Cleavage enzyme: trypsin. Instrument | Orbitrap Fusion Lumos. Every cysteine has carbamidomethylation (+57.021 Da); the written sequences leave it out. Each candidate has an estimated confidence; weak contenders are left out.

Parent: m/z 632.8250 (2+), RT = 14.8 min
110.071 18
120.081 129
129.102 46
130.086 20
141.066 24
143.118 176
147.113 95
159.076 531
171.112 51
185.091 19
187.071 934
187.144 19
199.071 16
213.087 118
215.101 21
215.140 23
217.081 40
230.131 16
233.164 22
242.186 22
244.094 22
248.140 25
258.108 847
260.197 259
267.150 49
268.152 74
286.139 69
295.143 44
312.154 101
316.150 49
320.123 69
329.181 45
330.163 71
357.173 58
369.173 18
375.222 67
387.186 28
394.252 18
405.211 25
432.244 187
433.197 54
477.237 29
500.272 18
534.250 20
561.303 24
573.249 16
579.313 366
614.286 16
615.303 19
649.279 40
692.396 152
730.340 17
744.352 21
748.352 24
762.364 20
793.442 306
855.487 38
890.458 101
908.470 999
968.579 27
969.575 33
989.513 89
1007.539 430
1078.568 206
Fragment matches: 147.11 -> y1 +K, 260.20 -> y2 +L, 375.22 -> y3 +D, 432.24 -> y4 +G, 579.31 -> y5 +F, 692.40 -> y6 +L, 793.44 -> y7 +T, 908.47 -> y8 +D, 1007.54 -> y9 +V, 1078.57 -> y10 +A, 187.07 -> b2 +DA, 258.11 -> b3 +A, 357.17 -> b4 +V, 573.25 -> b6 +DT, 129.10 -> y1-H2O, 130.09 -> y1-NH3, 242.19 -> y2-H2O, 561.30 -> y5-H2O, 890.46 -> y8-H2O, 159.08 -> a2, 329.18 -> a4, 143.12 -> int AV-CO, 171.11 -> int AV, 187.14 -> int TL-CO, 199.07 -> int DT-H2O, 215.10 -> int VD, 215.14 -> int TL, 217.08 -> int DT, 286.14 -> int AVD, 312.15 -> int DTL-H2O, 316.15 -> int VDT, 320.12 -> int FGD, 330.16 -> int DTL, 387.19 -> int AVDT, 477.24 -> int DTLF, 120.08 -> imm(F)
What it could be:
- DAAVDTLFGDLK [0.99]
Elemental formula: C56H89N13O20 | Theoretical neutral mass: 1263.6347 Da | Intensity explained: 88% | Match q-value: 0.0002 | Measured neutral mass: 1263.635 Da | Stretches of unproven order: D1-A2